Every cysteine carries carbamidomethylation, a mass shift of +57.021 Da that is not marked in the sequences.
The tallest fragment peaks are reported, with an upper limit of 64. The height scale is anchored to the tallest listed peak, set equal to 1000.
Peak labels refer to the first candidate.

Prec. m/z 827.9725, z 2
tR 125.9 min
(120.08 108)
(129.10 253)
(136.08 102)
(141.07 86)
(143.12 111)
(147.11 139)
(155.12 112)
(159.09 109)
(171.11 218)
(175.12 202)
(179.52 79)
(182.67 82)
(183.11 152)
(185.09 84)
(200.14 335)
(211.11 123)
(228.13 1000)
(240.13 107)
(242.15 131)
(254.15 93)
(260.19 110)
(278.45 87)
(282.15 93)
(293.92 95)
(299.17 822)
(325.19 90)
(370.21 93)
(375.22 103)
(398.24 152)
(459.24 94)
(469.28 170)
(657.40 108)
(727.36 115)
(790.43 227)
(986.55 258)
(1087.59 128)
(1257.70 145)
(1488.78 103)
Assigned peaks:
ion	m/z
y1-H2O	129.10
int(AV-CO)	143.12
y1	147.11
int(AV)	171.11
a2	200.14
b2-NH3	211.11
b2	228.13
int(QL)	242.15
y2	260.19
b3-NH3	282.15
b3	299.17
y3	375.22
b4	398.24
b5	469.28
y7	790.43
y9	986.55
y10	1087.59
y12	1257.70
ID: NLAVAVTPVSSQLDLK 0.99
Mods: none | Formula: C73H127N19O24 | Bond coverage: 10 of 15 | Protein match: Cys-tRNA(Pro)/Cys-tRNA(Cys) deacylase (PMI2176, B4F1P4) | Residues: 58-73 | Order not fixed by the main ion series: N1-L2, P8-V9, S10-L13

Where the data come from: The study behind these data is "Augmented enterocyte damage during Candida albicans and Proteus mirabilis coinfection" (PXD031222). Species listed for the study: Candida albicans and Proteus mirabilis HI4320. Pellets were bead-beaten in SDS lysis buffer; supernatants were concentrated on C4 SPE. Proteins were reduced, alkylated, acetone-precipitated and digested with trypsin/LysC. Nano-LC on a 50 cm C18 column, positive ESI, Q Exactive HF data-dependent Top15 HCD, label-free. Recorded for this sample: strain: HI4320; medium: KBM cell culture medium; treatment: none (unconditioned medium); time: 5 h. Protein digestion was performed with trypsin. MS/MS acquired on Q Exactive HF.